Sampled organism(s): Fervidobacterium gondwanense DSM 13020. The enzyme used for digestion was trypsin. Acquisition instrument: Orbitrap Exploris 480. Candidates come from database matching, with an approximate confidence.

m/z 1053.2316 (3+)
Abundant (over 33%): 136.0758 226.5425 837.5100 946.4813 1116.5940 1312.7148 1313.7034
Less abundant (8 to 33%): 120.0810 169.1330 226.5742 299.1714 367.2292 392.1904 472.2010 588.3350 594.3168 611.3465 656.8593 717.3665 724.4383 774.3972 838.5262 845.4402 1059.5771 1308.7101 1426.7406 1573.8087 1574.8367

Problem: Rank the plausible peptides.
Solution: QVAIQALIAGDIDYIFNPVGLTAGEAEQLK - 0.99

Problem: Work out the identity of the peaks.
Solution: 588.34 y5, 717.37 y6, 774.40 y7, 845.44 y8, 946.48 y9, 1059.58 y10, 1116.59 y11, 1312.71 y13, 656.86 y13++, 1426.74 y14, 1573.81 y15, 299.17 b3, 611.35 b6, 724.44 b7, 837.51 b8, 1308.71 b13, 594.32 b6-NH3, 120.08 F immonium, 136.08 Y immonium

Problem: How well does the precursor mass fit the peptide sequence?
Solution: The mass error is +0.7 ppm, as the calculated m/z is 1053.2308.

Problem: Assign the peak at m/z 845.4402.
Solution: The peak at m/z 845.4402 is the ion y8, which here means the last 8 residues (AGEAEQLK), charge 1+.

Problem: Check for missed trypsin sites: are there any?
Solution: The peptide contains none.